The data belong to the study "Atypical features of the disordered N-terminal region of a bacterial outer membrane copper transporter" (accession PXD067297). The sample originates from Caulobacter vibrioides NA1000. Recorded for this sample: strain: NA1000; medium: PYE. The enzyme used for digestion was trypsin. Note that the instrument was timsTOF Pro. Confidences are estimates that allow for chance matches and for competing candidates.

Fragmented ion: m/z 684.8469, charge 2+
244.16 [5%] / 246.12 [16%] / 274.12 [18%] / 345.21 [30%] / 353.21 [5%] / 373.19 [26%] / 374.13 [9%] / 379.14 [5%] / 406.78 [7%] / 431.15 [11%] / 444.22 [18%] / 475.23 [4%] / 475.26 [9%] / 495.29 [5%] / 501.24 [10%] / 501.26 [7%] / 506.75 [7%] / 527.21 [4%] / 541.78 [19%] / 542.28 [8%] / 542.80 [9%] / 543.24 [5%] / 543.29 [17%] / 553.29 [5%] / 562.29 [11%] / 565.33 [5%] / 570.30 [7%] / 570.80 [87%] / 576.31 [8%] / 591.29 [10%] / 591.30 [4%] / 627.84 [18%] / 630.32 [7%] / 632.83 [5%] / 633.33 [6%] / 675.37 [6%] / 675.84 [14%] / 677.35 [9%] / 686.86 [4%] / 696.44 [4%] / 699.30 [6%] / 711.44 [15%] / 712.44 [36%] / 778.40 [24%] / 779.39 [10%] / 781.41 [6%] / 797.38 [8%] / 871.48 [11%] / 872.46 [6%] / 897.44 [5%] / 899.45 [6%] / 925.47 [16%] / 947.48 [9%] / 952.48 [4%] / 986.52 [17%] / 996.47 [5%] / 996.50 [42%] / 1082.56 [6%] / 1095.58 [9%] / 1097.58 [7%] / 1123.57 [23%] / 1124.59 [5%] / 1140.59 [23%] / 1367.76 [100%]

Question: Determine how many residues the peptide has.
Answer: It has 13 residues.

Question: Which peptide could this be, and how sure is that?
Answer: C[+57.0215]LVAFTTTGATAR, probability 99%

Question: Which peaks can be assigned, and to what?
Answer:
246.12: a2+
274.12: b2+
373.19: b3+
444.22: b4+
475.26: y5+
576.31: y6+
591.29: b5+
675.84: parent-H2O++
677.35: y7+
778.40: y8+
925.47: y9+
996.50: y10+
1095.58: y11+

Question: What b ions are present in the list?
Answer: b2, b3, b4 and b5.

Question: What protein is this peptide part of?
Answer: Pyruvate kinase (CCNA_02130, A0A0H3C915), residues 371 to 383.

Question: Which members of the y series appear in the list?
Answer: y5, y6, y7, y8, y9, y10 and y11.

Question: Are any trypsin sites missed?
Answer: None.